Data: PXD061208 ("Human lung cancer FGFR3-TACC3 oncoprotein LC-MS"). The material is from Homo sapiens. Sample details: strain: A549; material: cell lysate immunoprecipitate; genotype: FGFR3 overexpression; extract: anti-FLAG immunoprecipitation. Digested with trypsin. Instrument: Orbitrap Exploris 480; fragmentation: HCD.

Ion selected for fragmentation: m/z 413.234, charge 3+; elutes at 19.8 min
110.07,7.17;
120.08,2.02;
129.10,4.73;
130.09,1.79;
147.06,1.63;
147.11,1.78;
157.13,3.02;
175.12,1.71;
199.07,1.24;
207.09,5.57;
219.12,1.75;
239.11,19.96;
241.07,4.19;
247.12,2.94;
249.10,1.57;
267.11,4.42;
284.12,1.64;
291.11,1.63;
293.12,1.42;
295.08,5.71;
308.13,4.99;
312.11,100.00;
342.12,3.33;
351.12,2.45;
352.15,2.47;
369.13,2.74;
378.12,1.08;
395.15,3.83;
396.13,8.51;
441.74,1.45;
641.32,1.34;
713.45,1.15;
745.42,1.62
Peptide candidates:
1. LLEHALKEER (prob. 90%)
PTMs: none
Elemental formula: C54H92N16O17
Intensity explained: 6%
Bond coverage: 3 of 9
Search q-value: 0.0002
Protein match: Microtubule cross-linking factor 1 (MTCL1, Q9Y4B5)
Location: 1857-1866
Species: Homo sapiens
Fragment assignments: y1 (175.12), y6 (745.42), y7 2+ (441.74), immonium H (110.07)